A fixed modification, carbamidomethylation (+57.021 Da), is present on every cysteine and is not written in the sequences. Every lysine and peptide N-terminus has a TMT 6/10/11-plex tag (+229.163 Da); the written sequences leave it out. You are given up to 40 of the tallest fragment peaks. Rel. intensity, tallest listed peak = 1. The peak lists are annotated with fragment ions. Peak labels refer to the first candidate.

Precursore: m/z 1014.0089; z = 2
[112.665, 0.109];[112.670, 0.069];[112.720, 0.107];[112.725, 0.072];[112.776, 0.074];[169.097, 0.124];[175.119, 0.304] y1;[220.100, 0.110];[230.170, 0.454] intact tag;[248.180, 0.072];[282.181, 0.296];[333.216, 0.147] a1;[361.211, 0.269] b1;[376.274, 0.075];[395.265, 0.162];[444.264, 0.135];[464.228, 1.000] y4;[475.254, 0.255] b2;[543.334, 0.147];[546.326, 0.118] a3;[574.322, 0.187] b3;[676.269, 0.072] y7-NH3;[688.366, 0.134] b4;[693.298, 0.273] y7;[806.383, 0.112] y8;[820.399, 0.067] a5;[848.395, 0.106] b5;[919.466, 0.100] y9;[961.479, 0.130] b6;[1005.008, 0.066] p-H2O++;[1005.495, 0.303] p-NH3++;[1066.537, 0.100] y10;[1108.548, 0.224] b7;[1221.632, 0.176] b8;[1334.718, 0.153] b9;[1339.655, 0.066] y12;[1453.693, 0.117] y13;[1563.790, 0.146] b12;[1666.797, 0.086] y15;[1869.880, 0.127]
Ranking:
1) MNVNCLFLIGGDGTMR - secure
Mods: only the fixed ones; Molecular formula: C83[13C]4H144N23[15N]O25S3; Calculated mass: 2026.0001 Da; Matched intensity: 75%; Bond coverage: 11 of 15; From protein: ATP-dependent 6-phosphofructokinase (DQK91_12980, A0A6P1ZFX2); Location: 167-182; Order not shown by the fragments: G10-D12, G13-M15

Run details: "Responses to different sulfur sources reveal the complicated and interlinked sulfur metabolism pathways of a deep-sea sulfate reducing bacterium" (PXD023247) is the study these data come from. Species: Oceanidesulfovibrio marinus. Sample conditions: run type: fraction series; strain: CS1; material: cells. Protease: trypsin. Mass spectrometer: Q Exactive Plus. Fragmentation method: HCD.